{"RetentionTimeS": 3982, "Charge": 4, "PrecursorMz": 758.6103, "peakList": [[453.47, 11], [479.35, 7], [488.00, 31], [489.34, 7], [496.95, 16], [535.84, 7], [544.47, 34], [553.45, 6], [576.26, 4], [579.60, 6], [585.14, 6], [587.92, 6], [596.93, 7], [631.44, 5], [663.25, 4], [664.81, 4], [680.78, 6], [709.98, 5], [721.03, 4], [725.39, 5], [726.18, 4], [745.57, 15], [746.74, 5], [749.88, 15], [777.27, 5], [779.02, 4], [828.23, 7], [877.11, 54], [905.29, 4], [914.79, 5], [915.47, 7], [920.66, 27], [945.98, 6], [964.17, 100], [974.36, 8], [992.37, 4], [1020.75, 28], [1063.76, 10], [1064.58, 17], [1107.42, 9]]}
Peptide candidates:
1. [+229.1629]-AGMSSNQSISSPVLDAVPRT[+79.9663]PS[+79.9663]RER | 65%
2. [+229.1629]-AGMSSNQSISS[+79.9663]PVLDAVPRT[+79.9663]PSRER | 15%
3. [+229.1629]-AGMSSNQSISS[+79.9663]PVLDAVPRTPS[+79.9663]RER | 10%
The site of the modification is ambiguous.
Organism: Homo sapiens
Observed mass: 3030.412 Da
Peaks accounted for for the first candidate:
m/z 664.81: y10(2+)
m/z 779.02: y12(2+)
m/z 877.11: y14(2+)
m/z 920.66: y15(2+)
m/z 964.17: y16(2+)
m/z 1020.75: y17(2+)
m/z 489.34: b3
m/z 576.26: b4
m/z 663.25: b5
m/z 777.27: b6
m/z 992.37: b8
m/z 496.95: b8(2+)
m/z 974.36: b8-H2O
m/z 453.47: y6(2+) or b7(2+)
m/z 1063.76: y18(2+) or b19(2+)

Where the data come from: Organism: Homo sapiens. Conditions of this sample: strain: HEK293T; material: cells; extract: phosphopeptide enrichment (Fe-NTA); fraction: 5. enzyme=trypsin. Note that the data were acquired on Orbitrap Fusion Lumos with CID fragmentation. Expect fragment mass errors of up to 0.5 m/z.